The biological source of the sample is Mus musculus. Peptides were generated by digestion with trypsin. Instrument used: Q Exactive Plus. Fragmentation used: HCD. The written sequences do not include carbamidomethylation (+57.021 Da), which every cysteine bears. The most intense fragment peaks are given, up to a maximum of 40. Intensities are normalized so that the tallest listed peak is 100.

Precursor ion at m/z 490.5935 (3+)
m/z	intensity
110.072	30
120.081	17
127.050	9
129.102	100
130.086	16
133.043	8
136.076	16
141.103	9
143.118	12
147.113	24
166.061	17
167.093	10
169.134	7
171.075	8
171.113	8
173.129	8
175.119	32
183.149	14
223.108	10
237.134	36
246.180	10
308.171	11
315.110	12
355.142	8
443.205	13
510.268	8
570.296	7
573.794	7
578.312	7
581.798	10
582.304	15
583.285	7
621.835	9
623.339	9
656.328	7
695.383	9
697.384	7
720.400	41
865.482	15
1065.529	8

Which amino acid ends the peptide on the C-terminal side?
Arginine (R).

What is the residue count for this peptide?
13 amino acid residues.

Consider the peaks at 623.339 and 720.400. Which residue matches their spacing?
The residue mass of proline (P) is 97.053, which matches the gap of 97.061.

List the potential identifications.
VHAPGCKPLSTFR
Certainty: confident

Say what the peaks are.
110.072 is imm. H, 120.081 is imm. F, 133.043 is imm. C(cam), 175.119 is y1, 237.134 is b2, 308.171 is b3, 315.110 is internal PGC, 443.205 is internal PGCK, 510.268 is y4, 581.798 is y10 2+, 623.339 is y5, 720.400 is y6

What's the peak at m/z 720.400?
m/z 720.400 represents y6, namely the last 6 residues (PLSTFR), charge 1+.